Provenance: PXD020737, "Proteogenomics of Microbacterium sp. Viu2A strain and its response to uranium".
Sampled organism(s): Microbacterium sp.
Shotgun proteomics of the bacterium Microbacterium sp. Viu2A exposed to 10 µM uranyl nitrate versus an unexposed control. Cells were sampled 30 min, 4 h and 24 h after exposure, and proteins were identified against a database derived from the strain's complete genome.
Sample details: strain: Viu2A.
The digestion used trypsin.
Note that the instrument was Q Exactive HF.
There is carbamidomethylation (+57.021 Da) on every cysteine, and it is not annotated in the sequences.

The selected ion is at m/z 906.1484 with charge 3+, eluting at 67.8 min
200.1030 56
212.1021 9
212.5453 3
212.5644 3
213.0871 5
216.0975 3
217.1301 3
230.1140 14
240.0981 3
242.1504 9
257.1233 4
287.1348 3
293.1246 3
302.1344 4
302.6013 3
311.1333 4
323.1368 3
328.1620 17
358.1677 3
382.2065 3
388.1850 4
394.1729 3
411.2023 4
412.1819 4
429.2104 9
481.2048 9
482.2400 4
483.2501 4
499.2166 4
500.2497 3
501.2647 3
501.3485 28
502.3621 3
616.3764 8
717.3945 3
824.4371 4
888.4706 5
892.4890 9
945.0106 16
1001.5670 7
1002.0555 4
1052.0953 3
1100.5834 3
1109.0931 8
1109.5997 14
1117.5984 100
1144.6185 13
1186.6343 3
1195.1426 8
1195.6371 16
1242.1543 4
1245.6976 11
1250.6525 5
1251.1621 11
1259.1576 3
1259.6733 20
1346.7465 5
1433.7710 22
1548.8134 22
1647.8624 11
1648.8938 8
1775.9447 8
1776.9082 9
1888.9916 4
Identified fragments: y4 501.3485; y5 +D 616.3764; y7 +FE 892.4890; y9 +PQ 1117.5984; y10 +K 1245.6976; y11 +T 1346.7465; y12 +S 1433.7710; y12^2+ 717.3945; y13 +D 1548.8134; y14 +V 1647.8624; y14^2+ 824.4371; y15 +Q 1775.9447; y15^2+ 888.4706; y16 +L 1888.9916; y16^2+ 945.0106; y17^2+ +I 1001.5670; y18^2+ +T 1052.0953; y19^2+ +N 1109.0931; y20^2+ +A 1144.6185; y21^2+ +T 1195.1426; y22^2+ +Q 1259.1576; b2 +AQ 200.1030; b3 +Q 328.1620; b4 +T 429.2104; b5 +A 500.2497; y9-NH3 1100.5834; y21-NH3^2+ 1186.6343; y22-NH3^2+ 1250.6525; b3-NH3 311.1333; b4-H2O 411.2023; b4-NH3 412.1819; b5-H2O 482.2400; int(QT-H2O) 212.1021; int(NT) 216.0975; int(QT) 230.1140; int(LQ) 242.1504; int(QQ) 257.1233; int(TAN) 287.1348; int(VDS) 302.1344; int(TANT) 388.1850; y19^2+ M+1 1109.5997; y21^2+ M+1 1195.6371; y22-NH3^2+ M+1 1251.1621
Best candidate: AQQTANTILQVDSTKPQFEDVKVR
P(correct): 99%
Mods: none
Molecular formula: C117H194N34O40
Precursor error: +1.5 ppm
Intensity explained: 83%
Cleavages seen: 17 of 23
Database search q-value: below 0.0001